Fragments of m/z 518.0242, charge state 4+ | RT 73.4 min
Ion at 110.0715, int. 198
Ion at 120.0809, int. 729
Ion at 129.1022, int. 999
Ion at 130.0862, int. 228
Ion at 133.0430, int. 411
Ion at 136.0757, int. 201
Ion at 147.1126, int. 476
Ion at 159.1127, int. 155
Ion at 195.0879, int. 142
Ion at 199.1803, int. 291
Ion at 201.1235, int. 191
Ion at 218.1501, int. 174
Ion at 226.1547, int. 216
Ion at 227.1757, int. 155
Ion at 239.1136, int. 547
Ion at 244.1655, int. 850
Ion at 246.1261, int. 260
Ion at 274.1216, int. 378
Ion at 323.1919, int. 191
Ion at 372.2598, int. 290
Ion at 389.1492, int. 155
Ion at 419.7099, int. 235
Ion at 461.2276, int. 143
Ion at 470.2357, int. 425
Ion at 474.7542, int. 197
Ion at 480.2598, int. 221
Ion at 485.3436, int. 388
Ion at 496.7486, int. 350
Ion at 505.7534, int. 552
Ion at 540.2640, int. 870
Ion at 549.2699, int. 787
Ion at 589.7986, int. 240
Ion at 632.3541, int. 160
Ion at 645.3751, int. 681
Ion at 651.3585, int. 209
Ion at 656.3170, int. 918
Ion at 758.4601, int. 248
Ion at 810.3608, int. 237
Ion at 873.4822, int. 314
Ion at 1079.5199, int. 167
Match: THQRSLDTASVDLC(+57.02)IKPK (0.99)
Mods: carbamidomethylation on C14
Formula: C87H149N27O29S
Mass error: -2.8 ppm
Bond coverage: 12 of 17
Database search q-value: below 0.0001
Source protein: Trimethyllysine dioxygenase, mitochondrial (TMLHE, Q9NVH6)
Species: Homo sapiens
Precursor neutral mass: 2068.068 Da
Order taken from the database: T1-H2, Q3-D7
Peak annotations: 110.07 -> imm H, 129.10 -> y1-H2O, 130.09 -> y1-NH3, 133.04 -> imm C(cam), 147.11 -> y1, 201.12 -> int SL, 226.15 -> y2-H2O, 239.11 -> b2, 244.17 -> y2, 246.13 -> int LC(+57.02)-CO, 274.12 -> int LC(+57.02), 323.19 -> y5^2, 372.26 -> y3, 389.15 -> int DLC(+57.02), 419.71 -> b7^2, 461.23 -> b8-H2O^2, 470.24 -> b8^2, 485.34 -> y4, 496.75 -> b9-H2O^2, 505.75 -> b9^2, 540.26 -> b10-H2O^2, 549.27 -> b10^2, 589.80 -> b11-H2O^2, 645.38 -> y5, 656.32 -> b12^2, 758.46 -> y6, 873.48 -> y7, 1079.52 -> b10-H2O

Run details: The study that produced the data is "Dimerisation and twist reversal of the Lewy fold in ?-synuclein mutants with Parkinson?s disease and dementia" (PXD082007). Biological source: Homo sapiens. Recorded for this sample: material: brain; extract: sarkosyl-insoluble fraction; clinical group: Parkinson's disease; method: label-free LC-MS/MS, Q Exactive Plus. The enzyme used for digestion was trypsin. Which fragmentation method? HCD.